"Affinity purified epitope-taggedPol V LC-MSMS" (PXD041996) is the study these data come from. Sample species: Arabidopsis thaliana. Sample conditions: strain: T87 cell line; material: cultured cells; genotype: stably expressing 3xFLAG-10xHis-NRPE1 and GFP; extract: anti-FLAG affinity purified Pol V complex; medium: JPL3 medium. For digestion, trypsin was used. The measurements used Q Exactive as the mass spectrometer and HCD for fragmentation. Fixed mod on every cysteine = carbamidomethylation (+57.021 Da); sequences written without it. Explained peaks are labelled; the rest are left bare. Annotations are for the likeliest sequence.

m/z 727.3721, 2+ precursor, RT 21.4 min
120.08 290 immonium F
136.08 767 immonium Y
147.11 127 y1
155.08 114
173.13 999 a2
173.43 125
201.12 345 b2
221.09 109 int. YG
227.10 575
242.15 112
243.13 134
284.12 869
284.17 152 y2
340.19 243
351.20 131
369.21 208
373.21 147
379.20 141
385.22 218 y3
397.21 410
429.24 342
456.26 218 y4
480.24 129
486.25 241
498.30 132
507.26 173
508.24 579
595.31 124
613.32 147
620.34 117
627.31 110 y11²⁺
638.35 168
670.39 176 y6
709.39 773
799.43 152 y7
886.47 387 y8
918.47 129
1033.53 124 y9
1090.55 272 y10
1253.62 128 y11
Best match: SIYGFSETIATHK, 99%
Mods: none
Elemental formula: C66H100N16O21
Mass error: +3.3 ppm
Matched intensity: 42%
Neutral mass: 1452.730 Da
Peptide ends: one end was not made by the enzyme
Residues the ladder does not order: S1-I2, T8-I9